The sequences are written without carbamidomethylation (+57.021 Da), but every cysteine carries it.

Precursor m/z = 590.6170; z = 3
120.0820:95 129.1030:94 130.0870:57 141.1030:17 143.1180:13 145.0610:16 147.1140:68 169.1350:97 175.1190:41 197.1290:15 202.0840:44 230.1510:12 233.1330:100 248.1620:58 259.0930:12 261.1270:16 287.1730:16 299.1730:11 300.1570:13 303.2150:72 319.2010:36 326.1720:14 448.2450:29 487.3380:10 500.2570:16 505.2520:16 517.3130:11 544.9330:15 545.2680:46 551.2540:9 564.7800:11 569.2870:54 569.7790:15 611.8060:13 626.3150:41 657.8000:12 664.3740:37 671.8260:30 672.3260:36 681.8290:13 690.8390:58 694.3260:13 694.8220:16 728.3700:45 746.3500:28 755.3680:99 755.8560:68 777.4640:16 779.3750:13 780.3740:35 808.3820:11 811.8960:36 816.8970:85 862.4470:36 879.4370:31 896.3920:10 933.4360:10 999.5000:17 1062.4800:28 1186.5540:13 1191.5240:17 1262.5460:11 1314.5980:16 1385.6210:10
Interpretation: M[Oxidation]LEEIEREFEEATK, very high
Elemental formula: C75H120N18O29S | Calculated mass: 1768.8189 Da | Mass error: +5.8 ppm
Fragment matches:
m/z 233.13: a2
m/z 755.37: y12++
m/z 120.08: Imm-F
m/z 129.10: y1-H2O
m/z 147.11: y1
m/z 248.16: y2
m/z 690.84: y11++
m/z 130.09: y1-NH3
m/z 569.29: precursor-CH4SO+++
m/z 626.32: y10++
m/z 811.90: y13++
m/z 319.20: y3
m/z 448.25: y4
m/z 746.35: y12-H2O++
m/z 505.25: y8++
m/z 261.13: b2
m/z 569.78: y9++
m/z 197.13: b2-CH4SO
m/z 326.17: b3-CH4SO
m/z 681.83: y11-H2O++
m/z 230.15: y2-H2O

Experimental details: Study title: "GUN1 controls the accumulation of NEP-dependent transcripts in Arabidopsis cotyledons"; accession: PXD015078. Sample origin: Arabidopsis thaliana. Sample details: strain: Col-0; genotype: wild type; material: seedlings (cotyledons); treatment: lincomycin; time: 6 days after sowing; extract: soluble protein fraction. Digested with trypsin. Which instrument? Q Exactive.